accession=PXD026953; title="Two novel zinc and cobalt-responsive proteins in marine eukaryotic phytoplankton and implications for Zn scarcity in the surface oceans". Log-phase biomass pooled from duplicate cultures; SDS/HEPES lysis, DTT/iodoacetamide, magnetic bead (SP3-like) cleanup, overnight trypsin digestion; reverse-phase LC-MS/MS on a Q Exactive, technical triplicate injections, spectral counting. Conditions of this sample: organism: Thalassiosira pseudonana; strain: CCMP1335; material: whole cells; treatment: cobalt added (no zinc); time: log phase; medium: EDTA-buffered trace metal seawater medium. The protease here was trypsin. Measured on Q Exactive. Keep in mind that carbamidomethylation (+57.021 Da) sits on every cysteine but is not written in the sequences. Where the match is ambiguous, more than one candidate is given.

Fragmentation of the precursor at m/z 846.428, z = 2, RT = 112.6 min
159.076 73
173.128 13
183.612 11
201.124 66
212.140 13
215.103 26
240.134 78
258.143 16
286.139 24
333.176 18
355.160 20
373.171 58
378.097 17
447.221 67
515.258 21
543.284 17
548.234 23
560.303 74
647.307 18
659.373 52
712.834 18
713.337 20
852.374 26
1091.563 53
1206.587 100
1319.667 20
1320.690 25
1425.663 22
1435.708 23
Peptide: GTVDIDGDFLVLNGEK 99%
Modified residues: none
Elemental formula: C74H118N18O27
Calculated monoisotopic mass: 1690.8414 Da
Backbone bonds with an ion: 9 of 15
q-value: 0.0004
Source protein: Glyceraldehyde-3-phosphate dehydrogenase (GAPD1, B8BQU2)
Neutral mass: 1690.841 Da
Ion assignments:
159.076  b2
173.128  internal TV-CO
201.124  internal TV
215.103  internal VD
240.134  b3-H2O
258.143  b3
286.139  internal IDG
333.176  y3
355.160  b4-H2O
373.171  b4
447.221  y4
543.284  y5-NH3
560.303  y5
659.373  y6
1091.563  y10
1206.587  y11
1319.667  y12